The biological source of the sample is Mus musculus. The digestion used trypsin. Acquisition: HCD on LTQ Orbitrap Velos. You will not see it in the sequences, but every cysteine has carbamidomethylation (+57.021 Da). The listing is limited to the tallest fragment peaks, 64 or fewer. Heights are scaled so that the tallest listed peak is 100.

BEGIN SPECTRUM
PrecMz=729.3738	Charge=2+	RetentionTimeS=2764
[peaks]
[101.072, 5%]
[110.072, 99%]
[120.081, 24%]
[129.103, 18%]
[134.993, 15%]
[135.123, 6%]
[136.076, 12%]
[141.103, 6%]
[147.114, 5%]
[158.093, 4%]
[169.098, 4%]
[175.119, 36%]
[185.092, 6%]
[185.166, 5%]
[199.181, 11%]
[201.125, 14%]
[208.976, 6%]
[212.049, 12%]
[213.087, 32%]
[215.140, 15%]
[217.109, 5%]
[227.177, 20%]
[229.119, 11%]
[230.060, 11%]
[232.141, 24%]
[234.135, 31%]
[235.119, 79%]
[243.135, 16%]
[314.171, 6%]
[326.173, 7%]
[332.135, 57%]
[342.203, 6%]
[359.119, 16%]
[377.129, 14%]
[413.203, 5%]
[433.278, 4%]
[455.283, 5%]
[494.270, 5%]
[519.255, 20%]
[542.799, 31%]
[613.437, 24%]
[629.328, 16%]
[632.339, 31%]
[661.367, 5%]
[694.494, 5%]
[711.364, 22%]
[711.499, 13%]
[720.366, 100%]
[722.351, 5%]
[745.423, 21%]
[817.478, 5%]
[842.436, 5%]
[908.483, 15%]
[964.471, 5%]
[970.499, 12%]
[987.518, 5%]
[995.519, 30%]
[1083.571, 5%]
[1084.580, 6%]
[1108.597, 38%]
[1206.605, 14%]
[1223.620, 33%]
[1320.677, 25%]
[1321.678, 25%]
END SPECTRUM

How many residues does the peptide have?
Length: 13 residues.

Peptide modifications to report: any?
None.

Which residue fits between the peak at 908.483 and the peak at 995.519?
Subtraction gives 87.036, which matches the residue mass of serine (S) (87.032).

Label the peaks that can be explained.
175.119: y1 | 232.141: y2 | 519.255: y5 | 632.339: y6 | 745.423: y7 | 908.483: y8 | 995.519: y9 | 1108.597: y10 | 1223.620: y11 | 1320.677: y12 | 235.119: b2 | 158.093: y1-NH3 | 1206.605: y11-NH3 | 217.109: b2-H2O | 332.135: b3-H2O | 720.366: prec-H2O 2+ | 185.092: PD-CO internal | 199.181: IL-CO internal | 201.125: IS internal | 213.087: PD internal | 227.177: IL internal | 229.119: DI internal | 326.173: PDI internal | 413.203: PDIS internal | 110.072: immonium H | 136.076: immonium Y | 1321.678: y12 iso1

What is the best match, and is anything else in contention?
* HPDISYILGTEGR	99%

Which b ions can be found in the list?
b2.

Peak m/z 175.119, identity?
m/z 175.119 represents y1, namely the last residue (R), charge 1+.

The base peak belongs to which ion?
The peak at m/z 720.366 is prec-H2O 2+: the whole peptide after loss of water.

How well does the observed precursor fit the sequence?
Theory gives m/z 729.3728; the error is then +1.4 ppm.